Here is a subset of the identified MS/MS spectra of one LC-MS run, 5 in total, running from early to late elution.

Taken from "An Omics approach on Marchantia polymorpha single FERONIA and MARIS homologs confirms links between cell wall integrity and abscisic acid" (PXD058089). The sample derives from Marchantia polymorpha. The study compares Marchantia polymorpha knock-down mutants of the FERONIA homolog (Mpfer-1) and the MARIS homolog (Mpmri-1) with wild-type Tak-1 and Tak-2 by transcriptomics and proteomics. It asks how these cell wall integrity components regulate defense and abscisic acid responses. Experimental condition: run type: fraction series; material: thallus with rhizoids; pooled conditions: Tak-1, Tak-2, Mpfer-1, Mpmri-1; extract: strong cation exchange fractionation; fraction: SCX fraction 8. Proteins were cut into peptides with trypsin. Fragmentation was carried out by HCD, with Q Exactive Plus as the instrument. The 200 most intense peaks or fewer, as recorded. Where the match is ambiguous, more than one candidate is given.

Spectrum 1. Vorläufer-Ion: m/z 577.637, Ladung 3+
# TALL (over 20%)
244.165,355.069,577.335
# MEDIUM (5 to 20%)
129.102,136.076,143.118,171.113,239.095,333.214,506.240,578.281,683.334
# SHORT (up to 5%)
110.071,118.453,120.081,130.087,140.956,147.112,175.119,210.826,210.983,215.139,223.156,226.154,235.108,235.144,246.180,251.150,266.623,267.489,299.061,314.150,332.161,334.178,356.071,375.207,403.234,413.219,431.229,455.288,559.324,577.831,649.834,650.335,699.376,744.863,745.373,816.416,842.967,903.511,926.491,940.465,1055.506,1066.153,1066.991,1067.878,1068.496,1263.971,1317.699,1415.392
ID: VAYVDEKPGLGDKDPK
Posterior probability: 90%
Runners-up: none
Intensity explained: 27% | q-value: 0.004
Fragment matches: 244.165 (y2), 129.102 (y1-H2O), 136.076 (immonium Y), 143.118 (a2), 171.113 (b2), 147.112 (y1), 926.491 (y9), 226.154 (y2-H2O), 650.335 (y12++ isotope), 235.144 (y4-H2O++), 649.834 (y12++), 816.416 (y15++), 699.376 (y13++), 334.178 (b3), 130.087 (y1-NH3)

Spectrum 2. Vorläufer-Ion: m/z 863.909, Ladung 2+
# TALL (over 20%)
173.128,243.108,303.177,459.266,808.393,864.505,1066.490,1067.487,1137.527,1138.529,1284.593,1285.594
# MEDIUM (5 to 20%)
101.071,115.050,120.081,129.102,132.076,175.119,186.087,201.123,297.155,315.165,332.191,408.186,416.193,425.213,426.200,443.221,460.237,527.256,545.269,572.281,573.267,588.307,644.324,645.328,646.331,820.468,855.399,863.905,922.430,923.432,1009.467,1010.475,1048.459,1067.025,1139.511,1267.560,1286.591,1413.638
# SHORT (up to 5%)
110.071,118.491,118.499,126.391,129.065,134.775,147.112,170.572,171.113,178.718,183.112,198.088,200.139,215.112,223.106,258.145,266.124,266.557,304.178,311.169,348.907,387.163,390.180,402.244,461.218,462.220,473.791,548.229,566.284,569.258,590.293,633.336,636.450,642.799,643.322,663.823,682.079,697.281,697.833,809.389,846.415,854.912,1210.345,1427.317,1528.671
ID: SLGGQFAGSNYGEGVGAR
Posterior probability: 99%
Runners-up: none
Intensity explained: 73% | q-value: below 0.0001
Fragment matches: 1066.490 (y11), 1137.527 (y12), 1284.593 (y13), 1067.487 (y11 isotope), 1285.594 (y13 isotope), 1138.529 (y12 isotope), 173.128 (a2), 243.108 (internal-GGQ), 303.177 (y3), 808.393 (y8), 459.266 (y5), 645.328 (y7), 1009.467 (y10), 922.430 (y9), 201.123 (b2), 175.119 (y1), 855.399 (p-NH3++), 101.071 (immonium Q), 572.281 (b6-H2O), 1286.591 (y13 2nd isotope), 443.221 (b5), 186.087 (internal-GQ), 425.213 (b5-H2O), 588.307 (y6), 923.432 (y9 isotope), 646.331 (y7 isotope), 863.905 (p++), 115.050 (internal-GG), 297.155 (b4-H2O), 120.081 (immonium F), 315.165 (b4), 426.200 (b5-NH3), 1010.475 (y10 isotope), 573.267 (b6-NH3), 1139.511 (b12), 1267.560 (y13-NH3), 643.322 (b7-H2O), 697.833 (y14-H2O++), 129.065 (internal-AG), 854.912 (p-H2O++), 590.293 (b6), 642.799 (y13++), 258.145 (b3), 183.112 (b2-H2O), 809.389 (y8 isotope), 304.178 (y3 isotope), 402.244 (y4), 171.113 (internal-LG)

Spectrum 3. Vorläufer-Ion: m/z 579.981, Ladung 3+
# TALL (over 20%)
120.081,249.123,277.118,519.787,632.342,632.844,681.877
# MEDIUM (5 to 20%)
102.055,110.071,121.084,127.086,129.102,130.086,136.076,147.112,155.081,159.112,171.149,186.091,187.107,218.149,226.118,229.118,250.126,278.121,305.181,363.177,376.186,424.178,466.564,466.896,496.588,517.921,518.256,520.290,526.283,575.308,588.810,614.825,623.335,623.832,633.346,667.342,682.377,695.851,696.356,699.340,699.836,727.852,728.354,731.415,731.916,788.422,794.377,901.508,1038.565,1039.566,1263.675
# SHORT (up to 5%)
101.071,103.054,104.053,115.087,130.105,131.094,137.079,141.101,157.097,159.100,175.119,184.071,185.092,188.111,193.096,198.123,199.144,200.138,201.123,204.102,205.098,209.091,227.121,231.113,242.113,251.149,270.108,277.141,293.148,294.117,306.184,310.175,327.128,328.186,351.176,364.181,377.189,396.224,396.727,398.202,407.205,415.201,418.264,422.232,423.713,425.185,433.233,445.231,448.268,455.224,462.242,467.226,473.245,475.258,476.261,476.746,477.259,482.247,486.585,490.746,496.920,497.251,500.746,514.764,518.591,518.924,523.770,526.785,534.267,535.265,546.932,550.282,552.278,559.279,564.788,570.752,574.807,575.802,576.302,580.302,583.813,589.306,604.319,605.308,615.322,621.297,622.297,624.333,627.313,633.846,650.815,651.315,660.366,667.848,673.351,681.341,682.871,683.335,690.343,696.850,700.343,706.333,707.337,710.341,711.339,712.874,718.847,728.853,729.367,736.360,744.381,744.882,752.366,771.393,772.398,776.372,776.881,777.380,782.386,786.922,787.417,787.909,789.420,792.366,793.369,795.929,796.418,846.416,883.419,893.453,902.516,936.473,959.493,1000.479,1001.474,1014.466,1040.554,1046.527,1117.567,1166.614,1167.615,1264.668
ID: FEVVPQHIQNQISAK
Posterior probability: 99%
Runners-up: none
Intensity explained: 64% | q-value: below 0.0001
Fragment matches: 632.342 (y11++), 120.081 (immonium F), 277.118 (b2), 249.123 (a2), 632.844 (y11++ isotope), 681.877 (y12++), 519.787 (y9++), 1038.565 (y9), 376.186 (b3), 226.118 (internal-PQ), 682.377 (y12++ isotope), 129.102 (y1-H2O), 788.422 (y7), 633.346 (y11++ 2nd isotope), 901.508 (y8), 147.112 (y1), 305.181 (y3), 171.149 (internal-VV-CO), 520.290 (y9++ isotope), 110.071 (immonium H), 1263.675 (y11), 363.177 (internal-PQH), 218.149 (y2), 250.126 (a2 isotope), 623.832 (y11-NH3++), 278.121 (b2 isotope), 575.308 (y10-NH3++), 1039.566 (y9 isotope), 731.415 (y13++), 121.084 (immonium F isotope), 731.916 (y13++ isotope), 623.335 (y11-H2O++), 229.118 (internal-EV), 102.055 (immonium E), 130.086 (y1-NH3), 1264.668 (y11 isotope), 795.929 (y14++), 574.807 (y10-H2O++), 902.516 (y8 isotope), 786.922 (y14-H2O++), 310.175 (internal-EVV-H2O), 476.261 (internal-PQHI), 199.144 (internal-VV), 660.366 (y6), 198.123 (internal-PQ-CO), 789.420 (y7 isotope), 418.264 (y4), 796.418 (b14++), 201.123 (y2-NH3), 787.417 (y14-H2O++ isotope), 251.149 (internal-HI), 583.813 (y10++), 771.393 (y7-NH3), 101.071 (immonium Q), 377.189 (b3 isotope), 1166.614 (y10), 306.184 (y3 isotope), 624.333 (y11-NH3++ isotope), 683.335 (b6-NH3), 227.121 (internal-PQ isotope), 364.181 (internal-PQH isotope), 462.242 (internal-VPQH), 772.398 (y7-NH3 isotope), 475.258 (b4), 633.846 (y11++ 3rd isotope), 328.186 (internal-EVV), 604.319 (internal-PQHIQ), 1167.615 (y10 isotope), 130.105 (y1-H2O isotope), 200.138 (y2-H2O)

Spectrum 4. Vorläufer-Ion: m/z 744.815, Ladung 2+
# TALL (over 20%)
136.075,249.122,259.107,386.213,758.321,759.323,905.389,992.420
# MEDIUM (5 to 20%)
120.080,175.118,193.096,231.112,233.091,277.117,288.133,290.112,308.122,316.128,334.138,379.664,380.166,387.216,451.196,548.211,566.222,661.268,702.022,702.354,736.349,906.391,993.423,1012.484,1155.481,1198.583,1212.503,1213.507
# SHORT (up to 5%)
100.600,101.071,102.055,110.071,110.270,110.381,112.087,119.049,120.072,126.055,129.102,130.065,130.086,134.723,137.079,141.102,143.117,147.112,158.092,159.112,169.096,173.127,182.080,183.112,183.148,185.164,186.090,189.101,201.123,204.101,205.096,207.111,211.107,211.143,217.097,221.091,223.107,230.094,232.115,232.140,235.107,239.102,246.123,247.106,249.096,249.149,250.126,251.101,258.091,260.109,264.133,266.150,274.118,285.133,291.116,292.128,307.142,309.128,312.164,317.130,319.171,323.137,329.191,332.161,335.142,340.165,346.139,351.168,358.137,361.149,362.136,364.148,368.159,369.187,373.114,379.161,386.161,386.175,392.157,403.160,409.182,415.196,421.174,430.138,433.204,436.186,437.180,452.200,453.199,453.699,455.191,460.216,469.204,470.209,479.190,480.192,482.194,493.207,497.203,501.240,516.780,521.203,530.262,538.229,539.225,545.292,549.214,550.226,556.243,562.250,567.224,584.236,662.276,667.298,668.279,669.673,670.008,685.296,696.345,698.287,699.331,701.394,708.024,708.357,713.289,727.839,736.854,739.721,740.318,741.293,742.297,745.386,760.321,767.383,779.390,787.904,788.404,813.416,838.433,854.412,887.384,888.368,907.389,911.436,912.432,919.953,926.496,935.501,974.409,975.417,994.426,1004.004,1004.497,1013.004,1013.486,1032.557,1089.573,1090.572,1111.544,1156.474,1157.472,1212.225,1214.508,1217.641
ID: EFGYSFPC(+57.02)DGPGR
Posterior probability: 99%
Runners-up: none
Intensity explained: 72% | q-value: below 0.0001
Fragment matches: 758.321 (y7), 136.075 (immonium Y), 386.213 (y4), 992.420 (y9), 249.122 (a2), 759.323 (y7 isotope), 259.107 (b2-H2O), 905.389 (y8), 1212.503 (y11), 993.423 (y9 isotope), 120.080 (immonium F), 379.664 (y7++), 193.096 (internal-GY-CO), 334.138 (b3), 1213.507 (y11 isotope), 277.117 (b2), 906.391 (y8 isotope), 566.222 (b5-H2O), 175.118 (y1), 233.091 (internal-YS-H2O), 290.112 (internal-GYS-H2O), 387.216 (y4 isotope), 661.268 (y6), 308.122 (internal-GYS), 1155.481 (y10), 316.128 (b3-H2O), 380.166 (y7++ isotope), 469.204 (a4), 479.190 (b4-H2O), 501.240 (y5), 453.199 (y8++), 741.293 (y7-NH3), 137.079 (immonium Y isotope), 760.321 (y7 2nd isotope), 221.091 (internal-GY), 250.126 (a2 isotope), 102.055 (a1), 329.191 (y3), 373.114 (internal-PC(+57.02)D), 207.111 (internal-SF-CO), 994.426 (y9 2nd isotope), 1156.474 (y10 isotope), 260.109 (b2-H2O isotope), 251.101 (internal-YS), 453.699 (y8++ isotope), 567.224 (b5-H2O isotope), 584.236 (b5), 335.142 (b3 isotope), 368.159 (internal-FGY), 455.191 (internal-FGYS), 235.107 (internal-SF), 974.409 (y9-H2O), 740.318 (y7-H2O), 1214.508 (y11 2nd isotope), 470.209 (a4 isotope), 713.289 (b6-H2O), 232.140 (y2), 662.276 (y6 isotope), 975.417 (y9-H2O isotope), 205.096 (internal-FG), 907.389 (y8 2nd isotope), 332.161 (internal-SFP), 158.092 (y1-NH3), 480.192 (b4-H2O isotope), 497.203 (b4), 888.368 (y8-NH3), 112.087 (immonium R-NH3), 258.091 (internal-PC(+57.02)), 369.187 (y4-NH3), 312.164 (y3-NH3), 217.097 (internal-SF-H2O), 223.107 (internal-YS-CO), 742.297 (y7-NH3 isotope), 291.116 (internal-GYS-H2O isotope), 309.128 (internal-GYS isotope), 887.384 (y8-H2O), 317.130 (b3-H2O isotope), 1157.472 (y10 2nd isotope), 230.094 (internal-PC(+57.02)-CO), 430.138 (internal-PC(+57.02)DG)

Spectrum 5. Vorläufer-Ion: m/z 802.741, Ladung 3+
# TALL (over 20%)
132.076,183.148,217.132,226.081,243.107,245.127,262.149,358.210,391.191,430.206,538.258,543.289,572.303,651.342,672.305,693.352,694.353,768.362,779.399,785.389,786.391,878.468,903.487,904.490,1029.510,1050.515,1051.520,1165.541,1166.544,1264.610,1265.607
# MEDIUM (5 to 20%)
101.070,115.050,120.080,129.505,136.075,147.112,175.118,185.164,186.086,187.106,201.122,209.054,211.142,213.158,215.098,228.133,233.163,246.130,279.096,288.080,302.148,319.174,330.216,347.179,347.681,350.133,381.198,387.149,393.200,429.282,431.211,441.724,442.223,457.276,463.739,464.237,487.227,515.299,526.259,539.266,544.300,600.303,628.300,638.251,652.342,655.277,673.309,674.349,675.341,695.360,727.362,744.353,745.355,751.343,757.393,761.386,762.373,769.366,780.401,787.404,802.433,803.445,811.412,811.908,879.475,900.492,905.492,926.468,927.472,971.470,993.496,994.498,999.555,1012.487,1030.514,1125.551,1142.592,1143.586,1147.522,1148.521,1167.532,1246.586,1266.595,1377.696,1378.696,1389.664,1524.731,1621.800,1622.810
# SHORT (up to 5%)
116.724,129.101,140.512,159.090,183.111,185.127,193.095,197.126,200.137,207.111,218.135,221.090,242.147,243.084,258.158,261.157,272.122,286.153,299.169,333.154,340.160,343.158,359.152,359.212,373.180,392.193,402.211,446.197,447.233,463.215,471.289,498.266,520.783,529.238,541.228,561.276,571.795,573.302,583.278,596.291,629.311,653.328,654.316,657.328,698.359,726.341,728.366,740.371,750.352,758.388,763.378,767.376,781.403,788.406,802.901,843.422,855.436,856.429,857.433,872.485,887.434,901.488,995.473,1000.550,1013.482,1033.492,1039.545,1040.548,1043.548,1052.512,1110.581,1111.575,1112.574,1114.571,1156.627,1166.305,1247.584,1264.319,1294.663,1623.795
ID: NQPFGQIPFIVDGDVQLFESR
Posterior probability: 99%
Runners-up: none
Intensity explained: 68% | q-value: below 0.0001
Fragment matches: 1165.541 (y10), 785.389 (b7), 1050.515 (y9), 1264.610 (y11), 779.399 (y6), 245.127 (internal-PF), 243.107 (b2), 538.258 (y4), 262.149 (y2), 543.289 (internal-PFGQI), 430.206 (internal-QPFG), 1166.544 (y10 isotope), 217.132 (internal-PF-CO), 878.468 (y7), 651.342 (y5), 1029.510 (b9), 358.210 (internal-IPF), 391.191 (y3), 1265.607 (y11 isotope), 768.362 (b7-NH3), 672.305 (b6), 1051.520 (y9 isotope), 786.391 (b7 isotope), 226.081 (b2-NH3), 572.303 (internal-PFIVD), 183.148 (internal-IP-CO), 993.496 (y8), 387.149 (internal-VDGD), 780.401 (y6 isotope), 1621.800 (y14), 1030.514 (b9 isotope), 120.080 (immonium F), 879.475 (y7 isotope), 1377.696 (y12), 1142.592 (b10), 175.118 (y1), 1622.810 (y14 isotope), 288.080 (internal-DGD), 655.277 (b6-NH3), 228.133 (internal-VQ), 652.342 (y5 isotope), 211.142 (internal-IP), 811.412 (y14++), 1012.487 (b9-NH3), 185.164 (internal-IV-CO), 762.373 (y6-NH3), 539.266 (y4 isotope), 431.211 (internal-QPFG isotope), 769.366 (b7-NH3 isotope), 757.393 (a7), 101.070 (immonium Q), 1143.586 (b10 isotope), 761.386 (y6-H2O), 994.498 (y8 isotope), 213.158 (internal-IV), 673.309 (b6 isotope), 487.227 (b4), 381.198 (y6-H2O++), 1378.696 (y12 isotope), 457.276 (internal-PFIV), 186.086 (internal-GQ), 1147.522 (y10-H2O), 1148.521 (y10-H2O isotope), 233.163 (internal-FI-CO), 246.130 (internal-PF isotope), 811.908 (y14++ isotope), 302.148 (internal-PFG), 767.376 (b7-H2O), 373.180 (y3-H2O), 333.154 (internal-FGQ), 392.193 (y3 isotope), 242.147 (internal-QI), 781.403 (y6 2nd isotope), 359.212 (internal-IPF isotope), 272.122 (internal-VDG), 583.278 (y10++), 340.160 (b3), 1033.492 (y9-NH3), 573.302 (internal-PFIVD isotope), 218.135 (internal-PF-CO isotope), 299.169 (internal-GQI), 763.378 (y6-NH3 isotope), 1013.482 (b9-NH3 isotope), 343.158 (internal-DVQ), 200.137 (internal-VQ-CO), 261.157 (internal-FI)